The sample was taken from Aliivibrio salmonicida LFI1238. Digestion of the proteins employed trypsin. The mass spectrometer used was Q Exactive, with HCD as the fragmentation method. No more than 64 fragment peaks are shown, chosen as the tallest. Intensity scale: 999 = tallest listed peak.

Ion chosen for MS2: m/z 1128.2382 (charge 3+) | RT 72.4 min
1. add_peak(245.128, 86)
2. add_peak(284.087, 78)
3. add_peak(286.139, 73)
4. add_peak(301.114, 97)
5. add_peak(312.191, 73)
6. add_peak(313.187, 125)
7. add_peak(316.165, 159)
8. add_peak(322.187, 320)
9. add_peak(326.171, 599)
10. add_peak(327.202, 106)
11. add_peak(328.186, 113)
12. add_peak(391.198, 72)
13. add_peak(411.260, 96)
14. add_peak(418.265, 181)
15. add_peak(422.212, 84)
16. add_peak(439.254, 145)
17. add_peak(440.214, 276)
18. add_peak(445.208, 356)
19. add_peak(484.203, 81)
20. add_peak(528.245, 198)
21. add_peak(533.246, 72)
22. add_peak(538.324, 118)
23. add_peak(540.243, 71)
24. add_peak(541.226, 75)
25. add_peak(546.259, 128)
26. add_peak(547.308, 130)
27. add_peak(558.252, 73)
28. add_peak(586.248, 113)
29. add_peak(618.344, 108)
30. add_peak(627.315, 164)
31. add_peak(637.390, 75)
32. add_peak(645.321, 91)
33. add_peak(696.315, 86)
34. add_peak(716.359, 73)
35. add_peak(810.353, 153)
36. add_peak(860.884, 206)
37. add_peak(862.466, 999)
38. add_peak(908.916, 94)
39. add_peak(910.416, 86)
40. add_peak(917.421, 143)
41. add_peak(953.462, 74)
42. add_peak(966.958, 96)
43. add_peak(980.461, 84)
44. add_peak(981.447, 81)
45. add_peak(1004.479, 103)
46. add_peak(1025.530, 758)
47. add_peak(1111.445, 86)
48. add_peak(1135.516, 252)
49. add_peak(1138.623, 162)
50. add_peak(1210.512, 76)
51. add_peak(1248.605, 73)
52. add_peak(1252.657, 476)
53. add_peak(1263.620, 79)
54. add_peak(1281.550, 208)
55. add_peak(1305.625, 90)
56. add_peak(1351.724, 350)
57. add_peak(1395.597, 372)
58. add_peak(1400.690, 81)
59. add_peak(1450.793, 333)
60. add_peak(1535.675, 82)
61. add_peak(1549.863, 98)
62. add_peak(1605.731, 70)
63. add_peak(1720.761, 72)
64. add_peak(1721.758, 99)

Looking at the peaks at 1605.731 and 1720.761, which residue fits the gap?
The difference is 115.030, which corresponds to aspartate (D), residue mass 115.027.

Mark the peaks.
418.265 -> y4 | 547.308 -> y5 +E | 618.344 -> y6 +A | 862.466 -> y8 +PF | 1025.530 -> y9 +Y | 1138.623 -> y10 +L | 1252.657 -> y11 +N | 1351.724 -> y12 +V | 1450.793 -> y13 +V | 1549.863 -> y14 +V | 301.114 -> b3 +GQD | 586.248 -> b6 +DGI | 1111.445 -> b10 | 1281.550 -> b12 +GI | 1395.597 -> b13 +N | 1605.731 -> b15 +PI | 1720.761 -> b16 +D | 860.884 -> b16 2+ | 917.421 -> b17 2+ +I | 966.958 -> b18 2+ +V | 284.087 -> b3-NH3 | 908.916 -> b17-NH3 2+ | 558.252 -> a6 | 245.128 -> int PF | 286.139 -> int DGI | 313.187 -> int VVN | 316.165 -> int PFA | 326.171 -> int PID | 327.202 -> int VNL | 328.186 -> int DIV | 391.198 -> int NLY | 422.212 -> int HGIN | 439.254 -> int PIDI | 440.214 -> int NPID | 445.208 -> int PFAE | 538.324 -> int PIDIV | 546.259 -> int PFAET | 637.390 -> int PIDIVV | 645.321 -> int PFAETV | 1721.758 -> b16 isotope

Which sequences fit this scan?
GQDDGIMEQHGINPIDIVVVNLYPFAETVAK
Certainty: 99%

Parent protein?
Bifunctional purine biosynthesis protein PurH (purH, B6ENA8), residues 84 to 114.